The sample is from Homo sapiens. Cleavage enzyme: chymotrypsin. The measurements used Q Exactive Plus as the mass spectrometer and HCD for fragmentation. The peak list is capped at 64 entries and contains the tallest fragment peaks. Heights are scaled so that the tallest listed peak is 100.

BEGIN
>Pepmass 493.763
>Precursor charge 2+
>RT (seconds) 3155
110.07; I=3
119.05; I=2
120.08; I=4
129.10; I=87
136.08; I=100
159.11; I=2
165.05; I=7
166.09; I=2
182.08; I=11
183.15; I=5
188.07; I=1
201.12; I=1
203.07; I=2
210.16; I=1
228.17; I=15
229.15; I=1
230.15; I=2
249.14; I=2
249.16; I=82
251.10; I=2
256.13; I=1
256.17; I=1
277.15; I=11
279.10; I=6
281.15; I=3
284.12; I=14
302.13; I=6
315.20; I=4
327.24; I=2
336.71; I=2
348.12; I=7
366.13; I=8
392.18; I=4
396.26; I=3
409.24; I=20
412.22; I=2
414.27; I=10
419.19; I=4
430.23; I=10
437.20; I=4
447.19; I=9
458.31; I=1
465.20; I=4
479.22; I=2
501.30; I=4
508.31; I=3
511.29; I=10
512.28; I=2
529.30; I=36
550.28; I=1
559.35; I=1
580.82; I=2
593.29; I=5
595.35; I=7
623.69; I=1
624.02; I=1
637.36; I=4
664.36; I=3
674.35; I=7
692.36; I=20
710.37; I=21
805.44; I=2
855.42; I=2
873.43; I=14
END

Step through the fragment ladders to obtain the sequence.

The neutral mass calculated from the precursor m/z 493.763 and charge 2+ is 985.511 Da.

We read the y series from the C-terminus, starting from water plus a proton (19.018):
y1 182.08: +163.06 = Y
y2 281.15: +99.07 = V
y3 409.24: +128.09 = K
y4 508.31: +99.07 = V
y5 595.35: +87.04 = S
y6 710.37: +115.02 = D
y7 873.43: +163.06 = Y
Last y -> MH+ (whole peptide): 113.09 = L/I

Here is the b series, read from the N-terminus and starting from a proton (1.007):
b2 277.15: +276.14 = a gap consistent with L/I + Y
b3 392.18: +115.03 = D
b4 479.22: +87.04 = S
b ion 805.44: +326.22 = a gap that this step does not resolve
How far from the last b ion to MH+ minus water? 163.07 = Y

The spectrum is assigned to IYDSVKVY, calculated mass 985.512 Da. The masses do not tell L from I, so that choice is not read from the ladders.

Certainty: very high
Annotation:
136.08 → imm(Y)
182.08 → y1
203.07 → int DS
228.17 → int VK
249.16 → a2
251.10 → int YD-CO
277.15 → b2
279.10 → int YD
281.15 → y2
284.12 → int DSV-H2O
302.13 → int DSV
315.20 → int SVK
327.24 → int VKV
348.12 → int YDS-H2O
366.13 → int YDS
392.18 → b3
409.24 → y3
414.27 → int SVKV
430.23 → int DSVK
465.20 → int YDSV
479.22 → b4
508.31 → y4
595.35 → y5
692.36 → y6-H2O
710.37 → y6
805.44 → b7
855.42 → y7-H2O
873.43 → y7